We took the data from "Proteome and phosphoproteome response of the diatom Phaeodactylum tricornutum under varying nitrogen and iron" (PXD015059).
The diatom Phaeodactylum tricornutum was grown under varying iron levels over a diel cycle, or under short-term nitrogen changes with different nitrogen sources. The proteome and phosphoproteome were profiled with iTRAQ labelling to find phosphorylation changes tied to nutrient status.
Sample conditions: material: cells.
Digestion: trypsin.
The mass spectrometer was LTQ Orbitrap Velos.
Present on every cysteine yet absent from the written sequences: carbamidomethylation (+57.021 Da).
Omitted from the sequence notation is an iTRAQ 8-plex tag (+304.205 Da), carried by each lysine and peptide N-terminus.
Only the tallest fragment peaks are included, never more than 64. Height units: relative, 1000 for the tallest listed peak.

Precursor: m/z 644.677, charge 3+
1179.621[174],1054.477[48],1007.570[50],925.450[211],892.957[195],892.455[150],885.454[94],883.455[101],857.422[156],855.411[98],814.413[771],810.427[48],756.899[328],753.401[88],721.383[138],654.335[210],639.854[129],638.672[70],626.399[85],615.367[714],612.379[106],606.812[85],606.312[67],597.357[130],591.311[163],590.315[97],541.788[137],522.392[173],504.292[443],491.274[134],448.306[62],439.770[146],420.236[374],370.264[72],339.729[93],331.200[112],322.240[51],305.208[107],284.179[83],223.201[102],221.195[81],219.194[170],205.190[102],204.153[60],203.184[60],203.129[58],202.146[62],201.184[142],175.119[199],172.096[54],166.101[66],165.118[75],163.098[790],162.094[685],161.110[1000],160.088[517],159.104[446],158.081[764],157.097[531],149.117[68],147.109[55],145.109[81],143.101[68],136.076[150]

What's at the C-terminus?
R, that is, arginine.

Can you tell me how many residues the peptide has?
12 residues.

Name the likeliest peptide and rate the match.
DAYVGDEAQ(+0.98)AKR
Confidence: 98%
Could also be: none in contention

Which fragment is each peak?
  175.119 y1
  339.729 y3 2+
  439.770 y5 2+
  1007.570 y6
  504.292 y6 2+
  1179.621 y8
  590.315 y8 2+
  639.854 y9 2+
  721.383 y10 2+
  756.899 y11 2+
  420.236 b1
  491.274 b2
  654.335 b3
  753.401 b4
  810.427 b5
  925.450 b6
  638.672 p-H2O 3+
  136.076 Y immonium

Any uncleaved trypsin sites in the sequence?
1 skipped, after K11.

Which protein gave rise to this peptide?
Actin (PTTT1_LOCUS22685, A0A8J9X3W5), residues 53 to 64 (other genes whose proteins hold it: 2).

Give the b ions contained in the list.
b1, b2, b3, b4, b5 and b6.

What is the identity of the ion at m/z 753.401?
mz=753.401; ion=b4; description=the first 4 residues (DAYV), charge 1+